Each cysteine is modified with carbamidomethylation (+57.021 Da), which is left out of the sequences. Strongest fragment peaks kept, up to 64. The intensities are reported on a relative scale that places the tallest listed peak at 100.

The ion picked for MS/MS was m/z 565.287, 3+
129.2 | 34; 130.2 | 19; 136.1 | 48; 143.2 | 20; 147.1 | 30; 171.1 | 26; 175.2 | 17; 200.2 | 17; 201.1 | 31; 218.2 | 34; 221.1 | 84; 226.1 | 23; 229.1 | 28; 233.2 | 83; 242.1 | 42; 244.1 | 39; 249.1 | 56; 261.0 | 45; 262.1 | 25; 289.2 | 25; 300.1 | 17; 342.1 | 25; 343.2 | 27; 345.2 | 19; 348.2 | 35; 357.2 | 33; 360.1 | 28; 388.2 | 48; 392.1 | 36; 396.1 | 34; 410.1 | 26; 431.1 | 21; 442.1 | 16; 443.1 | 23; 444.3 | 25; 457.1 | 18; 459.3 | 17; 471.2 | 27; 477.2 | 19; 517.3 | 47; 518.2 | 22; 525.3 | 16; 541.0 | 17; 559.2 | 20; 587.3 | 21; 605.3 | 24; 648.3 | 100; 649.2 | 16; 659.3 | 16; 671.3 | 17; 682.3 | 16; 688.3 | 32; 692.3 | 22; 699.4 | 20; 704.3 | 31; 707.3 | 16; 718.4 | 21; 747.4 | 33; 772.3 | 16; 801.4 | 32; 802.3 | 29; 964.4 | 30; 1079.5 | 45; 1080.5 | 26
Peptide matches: {"TFVEQVNEVMEVAAK": 0.99}
Modified residues: none; Formula: C74H120N18O25S; Intensity explained: 34%; Bonds covered: 12 of 14; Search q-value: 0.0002; From protein: Glyceraldehyde-3-phosphate dehydrogenase (Tery_4030, Q10XH6); Residues: 255-269; Species: Trichodesmium erythraeum
Matched peaks:
y1 147.1
y2-H2O 200.2
y2 218.2
a2 221.1
b2 249.1
y3 289.2
b3 348.2
y4 388.2
b4-H2O 459.3
b4 477.2
y5 517.3
precursor-H2O^3 559.2
b5-H2O 587.3
b5 605.3
y6 648.3
y6 M+1 649.2
b6 704.3
y7 747.4

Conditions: Sample: Trichodesmium erythraeum IMS101. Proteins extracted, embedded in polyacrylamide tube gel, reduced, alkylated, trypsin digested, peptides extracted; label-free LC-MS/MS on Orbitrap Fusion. Proteins were digested with trypsin. What were the spectra measured on? Orbitrap Fusion. MS2 resolution: low (0.5 m/z tolerance).